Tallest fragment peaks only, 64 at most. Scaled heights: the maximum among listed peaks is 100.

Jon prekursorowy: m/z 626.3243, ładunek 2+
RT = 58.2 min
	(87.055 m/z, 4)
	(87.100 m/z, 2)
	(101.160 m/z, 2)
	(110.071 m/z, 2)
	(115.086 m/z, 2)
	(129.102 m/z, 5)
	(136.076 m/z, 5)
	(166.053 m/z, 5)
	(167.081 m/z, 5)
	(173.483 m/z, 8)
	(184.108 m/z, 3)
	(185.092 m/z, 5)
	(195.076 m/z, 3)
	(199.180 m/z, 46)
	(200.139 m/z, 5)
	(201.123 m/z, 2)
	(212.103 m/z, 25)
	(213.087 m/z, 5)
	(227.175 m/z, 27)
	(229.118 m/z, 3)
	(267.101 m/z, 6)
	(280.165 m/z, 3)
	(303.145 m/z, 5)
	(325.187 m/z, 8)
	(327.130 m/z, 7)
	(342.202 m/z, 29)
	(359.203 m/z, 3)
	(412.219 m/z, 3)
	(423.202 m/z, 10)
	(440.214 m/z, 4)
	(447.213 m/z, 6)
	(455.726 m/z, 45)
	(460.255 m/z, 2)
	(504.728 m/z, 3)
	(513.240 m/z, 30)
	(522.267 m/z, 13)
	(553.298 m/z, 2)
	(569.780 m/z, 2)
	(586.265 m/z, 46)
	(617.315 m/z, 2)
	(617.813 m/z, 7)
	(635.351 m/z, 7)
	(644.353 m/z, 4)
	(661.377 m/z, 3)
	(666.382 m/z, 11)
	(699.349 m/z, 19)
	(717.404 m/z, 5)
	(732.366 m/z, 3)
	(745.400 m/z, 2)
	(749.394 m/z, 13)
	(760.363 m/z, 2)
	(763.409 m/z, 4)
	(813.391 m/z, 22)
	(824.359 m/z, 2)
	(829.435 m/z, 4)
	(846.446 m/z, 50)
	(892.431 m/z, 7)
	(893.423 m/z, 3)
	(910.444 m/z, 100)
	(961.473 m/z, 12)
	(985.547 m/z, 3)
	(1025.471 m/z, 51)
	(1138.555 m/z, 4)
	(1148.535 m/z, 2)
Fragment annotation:
| m/z | ion |
|---|---|
| 166.053 | y1 |
| 267.101 | y2 |
| 423.202 | y3 |
| 586.265 | y4 |
| 699.349 | y5 |
| 813.391 | y6 |
| 910.444 | y7 |
| 455.726 | y7^2 |
| 1025.471 | y8 |
| 513.240 | y8^2 |
| 1138.555 | y9 |
| 569.780 | y9^2 |
| 227.175 | b2 |
| 342.202 | b3 |
| 553.298 | b5 |
| 666.382 | b6 |
| 985.547 | b8 |
| 359.203 | y3-64 |
| 522.267 | y4-64 |
| 635.351 | y5-64 |
| 749.394 | y6-64 |
| 846.446 | y7-64 |
| 892.431 | y7-18 |
| 893.423 | y7-17 |
| 447.213 | y7-17^2 |
| 961.473 | y8-64 |
| 504.728 | y8-17^2 |
| 199.180 | a2 |
| 617.315 | precursor-18^2 |
| 617.813 | precursor-17^2 |
| 184.108 | PN-28 internal |
| 185.092 | DP-28 internal |
| 201.123 | LD-28 internal |
| 212.103 | PN internal |
| 213.087 | DP internal |
| 229.118 | LD internal |
| 325.187 | PNI internal |
| 327.130 | DPN internal |
| 440.214 | LDPN internal |
| 644.353 | PNIYR internal |
| 745.400 | PNIYRT internal |
| 87.055 | imm(N) |
| 136.076 | imm(Y) |
Likeliest peptide: LLDPNIYRTM(+15.99)
Conf.: 99%
Calculated mass: 1250.6329 Da; Mass error: +0.9 ppm; Backbone bonds with an ion: 9 of 9; Protein: Zinc finger protein AEBP2 (AEBP2, Q6ZN18); Residues: 487-496; Measured neutral mass: 1250.634 Da

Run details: Species sampled: Homo sapiens. Conditions of this sample: run type: fraction series; strain: SK-N-MC expressing HLA-A*02:01; material: cells; health: Ewing sarcoma; treatment: interferon gamma; dose: 100 IU/mL; time: 24 h; extract: HLA class I peptides (bb7.2 immunoprecipitation); fraction: 2. Note that the peptides were measured with no protease digestion. Mass spectrometer Orbitrap Fusion, fragmentation HCD.